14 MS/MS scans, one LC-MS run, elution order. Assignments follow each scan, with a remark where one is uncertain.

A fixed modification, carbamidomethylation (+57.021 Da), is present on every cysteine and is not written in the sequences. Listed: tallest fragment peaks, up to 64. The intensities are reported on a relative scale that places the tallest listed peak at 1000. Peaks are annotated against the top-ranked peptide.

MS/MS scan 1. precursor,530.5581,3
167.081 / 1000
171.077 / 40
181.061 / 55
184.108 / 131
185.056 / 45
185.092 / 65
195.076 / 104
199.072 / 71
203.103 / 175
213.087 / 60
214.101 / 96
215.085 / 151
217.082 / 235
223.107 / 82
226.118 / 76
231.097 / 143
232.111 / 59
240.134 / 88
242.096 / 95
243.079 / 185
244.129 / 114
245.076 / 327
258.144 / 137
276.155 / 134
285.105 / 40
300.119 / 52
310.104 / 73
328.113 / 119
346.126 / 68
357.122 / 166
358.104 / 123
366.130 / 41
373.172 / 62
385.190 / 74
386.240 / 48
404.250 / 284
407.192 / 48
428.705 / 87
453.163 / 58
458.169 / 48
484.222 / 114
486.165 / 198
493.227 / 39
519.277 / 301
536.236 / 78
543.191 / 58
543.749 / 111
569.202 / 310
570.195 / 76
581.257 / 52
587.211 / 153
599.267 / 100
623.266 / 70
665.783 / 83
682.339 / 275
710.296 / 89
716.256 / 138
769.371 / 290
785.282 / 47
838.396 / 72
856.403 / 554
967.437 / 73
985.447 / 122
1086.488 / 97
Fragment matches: y7 856.403 | y4 519.277 | y6 769.371 | y3 404.250 | y5 682.339 | b2-17 243.079 | b6-18 716.256 | y2-18 258.144 | y2 276.155 | internal-ETD-18 328.113 | b2-18 242.096 | y7^2+ 428.705 | y11^2+ 665.783 | internal-YDKE 536.236 | y6^2+ 385.190 | y7-18 838.396 | internal-ETD 346.126 | internal-DKE 373.172 | a2 232.111 | internal-DSSY 453.163 | y3-18 386.240 | internal-YDK 407.192 | internal-SYD 366.130
Candidate: QMEETDSSYDKEK [99%]
Mods: none | Chemical formula: C64H100N16O29S | Cleavages seen: 7 of 12

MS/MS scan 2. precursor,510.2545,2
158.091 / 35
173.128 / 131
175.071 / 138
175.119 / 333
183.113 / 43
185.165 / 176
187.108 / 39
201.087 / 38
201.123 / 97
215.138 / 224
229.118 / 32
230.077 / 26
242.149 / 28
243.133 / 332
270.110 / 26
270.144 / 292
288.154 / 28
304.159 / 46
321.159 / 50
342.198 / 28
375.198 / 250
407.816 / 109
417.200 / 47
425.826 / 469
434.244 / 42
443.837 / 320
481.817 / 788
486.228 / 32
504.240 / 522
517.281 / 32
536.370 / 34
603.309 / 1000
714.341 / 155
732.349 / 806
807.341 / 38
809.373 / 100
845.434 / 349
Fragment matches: no assignments
Candidate: unidentified

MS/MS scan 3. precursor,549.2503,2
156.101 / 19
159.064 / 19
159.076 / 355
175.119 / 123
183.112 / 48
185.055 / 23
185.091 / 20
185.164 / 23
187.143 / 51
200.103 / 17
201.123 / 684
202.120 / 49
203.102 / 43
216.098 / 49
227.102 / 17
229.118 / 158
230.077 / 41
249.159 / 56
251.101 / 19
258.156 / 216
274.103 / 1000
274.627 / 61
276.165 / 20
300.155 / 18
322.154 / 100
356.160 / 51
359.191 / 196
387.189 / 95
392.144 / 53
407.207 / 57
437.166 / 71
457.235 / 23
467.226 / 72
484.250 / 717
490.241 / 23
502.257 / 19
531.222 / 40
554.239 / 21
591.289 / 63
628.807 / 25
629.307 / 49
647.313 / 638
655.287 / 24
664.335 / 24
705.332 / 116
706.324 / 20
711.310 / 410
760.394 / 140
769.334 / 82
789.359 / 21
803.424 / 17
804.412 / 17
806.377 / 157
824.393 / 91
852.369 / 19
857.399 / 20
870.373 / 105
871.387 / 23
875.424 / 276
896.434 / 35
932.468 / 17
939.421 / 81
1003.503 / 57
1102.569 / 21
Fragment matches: b3 274.103 | y4-64 484.250 | internal-DI-28 201.123 | y5-64 647.313 | y5 711.310 | b2 159.076 | y7-64 875.424 | y2-64 258.156 | a4 359.191 | internal-DI 229.118 | y6-18 806.377 | y6-64 760.394 | y1 175.119 | y2 322.154 | b4 387.189 | y6 824.393 | y7 939.421 | y4^2+ 274.627 | y5^2+ 356.160 | y4-17 531.222 | internal-ADI 300.155 | internal-PE 227.102
Candidate: SADIYPEM[Oxidation]R [99%]
Mods: oxidation on M8 | Chemical formula: C46H72N12O17S | Cleavages seen: 6 of 8
Apparently also in the isolation window: DNTTIVAEGNEKEVK, charge 3, m/z 549.61; its peaks: b2 230.077 | y7 803.424 | y8 932.468 | y9 1003.503 | y10 1102.569

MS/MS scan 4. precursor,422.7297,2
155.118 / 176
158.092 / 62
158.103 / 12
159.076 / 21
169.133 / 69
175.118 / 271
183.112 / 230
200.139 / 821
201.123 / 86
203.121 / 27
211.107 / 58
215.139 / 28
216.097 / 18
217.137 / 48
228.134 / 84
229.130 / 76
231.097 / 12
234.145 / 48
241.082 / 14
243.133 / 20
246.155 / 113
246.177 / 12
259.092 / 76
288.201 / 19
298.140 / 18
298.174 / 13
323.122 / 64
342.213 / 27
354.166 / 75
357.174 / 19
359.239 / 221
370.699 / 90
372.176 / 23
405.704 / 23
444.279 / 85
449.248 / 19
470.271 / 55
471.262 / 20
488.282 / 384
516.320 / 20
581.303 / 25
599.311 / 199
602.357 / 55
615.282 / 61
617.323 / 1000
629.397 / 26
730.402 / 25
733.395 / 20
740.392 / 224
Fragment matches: y5 617.323 | a2 200.139 | y4 488.282 | y1 175.118 | y3 359.239 | y2 246.155 | b2 228.134 | internal-EE 259.092 | y2-17 229.130 | internal-IEE-18 354.166 | y1-17 158.092 | b2-17 211.107 | y4-18 470.271 | internal-IE-28 215.139 | y3-17 342.213 | y6 730.402 | internal-IEE 372.176 | internal-IE 243.133 | b3 357.174 | internal-EE-18 241.082 | internal-EE-28 231.097
Candidate: NIEELAR [95%]
Mods: none | Chemical formula: C35H61N11O13 | Cleavages seen: 6 of 6

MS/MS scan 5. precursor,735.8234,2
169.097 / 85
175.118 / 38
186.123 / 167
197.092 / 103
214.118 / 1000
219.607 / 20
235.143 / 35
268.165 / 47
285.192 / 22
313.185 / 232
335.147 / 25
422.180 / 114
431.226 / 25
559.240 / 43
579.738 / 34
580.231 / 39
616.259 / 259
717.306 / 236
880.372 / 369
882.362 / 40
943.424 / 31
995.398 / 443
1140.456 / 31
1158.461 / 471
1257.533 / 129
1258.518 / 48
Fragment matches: no assignments
Candidate: unassigned

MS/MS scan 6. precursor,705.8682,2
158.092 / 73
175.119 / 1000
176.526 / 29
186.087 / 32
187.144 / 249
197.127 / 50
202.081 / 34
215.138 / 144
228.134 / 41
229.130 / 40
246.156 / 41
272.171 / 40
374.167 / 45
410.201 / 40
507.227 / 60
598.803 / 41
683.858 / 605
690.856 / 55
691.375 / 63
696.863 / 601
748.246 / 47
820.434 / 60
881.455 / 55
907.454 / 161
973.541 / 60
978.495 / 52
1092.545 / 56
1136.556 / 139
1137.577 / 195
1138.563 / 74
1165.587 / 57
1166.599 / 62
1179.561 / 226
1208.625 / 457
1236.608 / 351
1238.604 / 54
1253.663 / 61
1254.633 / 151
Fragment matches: no assignments
Candidate: no confident match

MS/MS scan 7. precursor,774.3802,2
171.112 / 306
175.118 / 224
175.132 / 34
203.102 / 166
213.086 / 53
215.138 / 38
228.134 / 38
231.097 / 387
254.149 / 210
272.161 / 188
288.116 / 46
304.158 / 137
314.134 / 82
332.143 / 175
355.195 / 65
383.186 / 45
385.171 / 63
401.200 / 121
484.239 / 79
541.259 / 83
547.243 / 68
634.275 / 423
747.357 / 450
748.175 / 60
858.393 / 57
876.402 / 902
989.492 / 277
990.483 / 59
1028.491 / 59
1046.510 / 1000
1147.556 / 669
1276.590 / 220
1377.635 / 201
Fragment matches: no assignments
Candidate: unidentified

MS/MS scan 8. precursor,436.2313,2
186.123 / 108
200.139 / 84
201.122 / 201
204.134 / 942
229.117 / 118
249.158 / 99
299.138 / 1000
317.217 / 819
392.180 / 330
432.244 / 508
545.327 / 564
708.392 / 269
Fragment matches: a2 299.138 | y2 204.134 | y3 317.217 | y5 545.327 | y4 432.244 | internal-YLD 392.180 | y6 708.392 | internal-LD-28 201.122 | internal-LD 229.117 | y2-18 186.123
Candidate: YYLDLGK [95%]
Mods: none | Chemical formula: C42H62N8O12 | Cleavages seen: 5 of 6

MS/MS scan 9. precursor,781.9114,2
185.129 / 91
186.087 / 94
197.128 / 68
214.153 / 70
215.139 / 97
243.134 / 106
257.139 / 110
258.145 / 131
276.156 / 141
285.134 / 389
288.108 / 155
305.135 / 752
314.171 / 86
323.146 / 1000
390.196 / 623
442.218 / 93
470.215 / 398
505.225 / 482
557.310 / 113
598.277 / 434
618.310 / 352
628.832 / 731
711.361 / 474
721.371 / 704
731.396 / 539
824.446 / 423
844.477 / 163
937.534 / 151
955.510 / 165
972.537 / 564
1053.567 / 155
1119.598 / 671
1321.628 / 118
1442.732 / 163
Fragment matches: no assignments
Candidate: unassigned

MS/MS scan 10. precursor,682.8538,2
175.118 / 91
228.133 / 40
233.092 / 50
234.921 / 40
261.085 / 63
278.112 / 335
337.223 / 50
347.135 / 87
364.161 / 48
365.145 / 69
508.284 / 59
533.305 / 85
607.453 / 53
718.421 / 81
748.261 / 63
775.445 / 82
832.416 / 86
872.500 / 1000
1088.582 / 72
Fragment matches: no assignments
Candidate: no peptide assigned

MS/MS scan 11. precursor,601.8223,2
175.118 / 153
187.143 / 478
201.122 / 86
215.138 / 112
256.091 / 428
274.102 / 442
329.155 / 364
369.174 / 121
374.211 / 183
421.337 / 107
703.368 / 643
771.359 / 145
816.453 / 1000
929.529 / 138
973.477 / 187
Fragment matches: y7 816.453 | y6 703.368 | internal-TI-28 187.143 | b3 274.102 | b3-18 256.091 | y3 374.211 | y1 175.118 | y8 929.529 | b4-18 369.174 | internal-TI 215.138
Candidate: DGTILTLDAQR [95%]
Mods: none | Chemical formula: C50H87N15O19 | Cleavages seen: 5 of 10

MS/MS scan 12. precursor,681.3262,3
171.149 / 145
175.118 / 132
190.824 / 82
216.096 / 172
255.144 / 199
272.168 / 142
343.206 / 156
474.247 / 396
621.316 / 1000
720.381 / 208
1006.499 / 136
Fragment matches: y5 621.316 | y4 474.247 | y6 720.381 | y2-17 255.144 | internal-SQ 216.096 | y3 343.206 | a2 171.149 | y2 272.168 | y1 175.118
Candidate: VVSQATGDGTYNEVFMAPR [90%]
Mods: none | Chemical formula: C88H136N24O30S | Cleavages seen: 6 of 18

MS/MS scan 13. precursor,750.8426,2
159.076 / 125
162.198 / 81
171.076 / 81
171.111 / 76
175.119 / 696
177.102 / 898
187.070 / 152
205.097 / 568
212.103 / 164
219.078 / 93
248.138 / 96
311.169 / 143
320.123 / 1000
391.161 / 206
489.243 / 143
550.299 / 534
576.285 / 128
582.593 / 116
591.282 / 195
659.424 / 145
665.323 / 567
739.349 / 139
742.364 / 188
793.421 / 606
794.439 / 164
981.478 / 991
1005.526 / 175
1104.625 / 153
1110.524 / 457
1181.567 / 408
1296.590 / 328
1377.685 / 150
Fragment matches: no assignments
Candidate: no peptide assigned

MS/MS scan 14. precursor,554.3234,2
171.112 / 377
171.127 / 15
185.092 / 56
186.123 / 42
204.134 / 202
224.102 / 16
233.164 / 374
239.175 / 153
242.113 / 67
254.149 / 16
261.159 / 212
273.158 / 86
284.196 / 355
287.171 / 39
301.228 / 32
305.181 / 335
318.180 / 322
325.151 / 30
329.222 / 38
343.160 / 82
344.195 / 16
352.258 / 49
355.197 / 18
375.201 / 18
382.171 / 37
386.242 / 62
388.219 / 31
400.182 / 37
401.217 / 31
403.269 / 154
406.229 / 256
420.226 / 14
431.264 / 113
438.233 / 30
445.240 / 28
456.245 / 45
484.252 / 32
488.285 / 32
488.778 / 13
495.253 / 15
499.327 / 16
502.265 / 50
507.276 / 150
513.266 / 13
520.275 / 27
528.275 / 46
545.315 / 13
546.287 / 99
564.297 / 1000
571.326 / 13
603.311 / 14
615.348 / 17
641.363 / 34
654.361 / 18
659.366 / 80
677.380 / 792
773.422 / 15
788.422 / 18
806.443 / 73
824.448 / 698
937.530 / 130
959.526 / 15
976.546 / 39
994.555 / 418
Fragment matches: no assignments
Candidate: unidentified

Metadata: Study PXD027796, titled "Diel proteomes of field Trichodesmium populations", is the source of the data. Experimental condition: organism: Trichodesmium; material: colonies of mixed morphology; setting: open ocean surface, subtropical Atlantic; extract: SDS protein extract, tryptic digest. Protease: trypsin. Instrument: Q Exactive HF.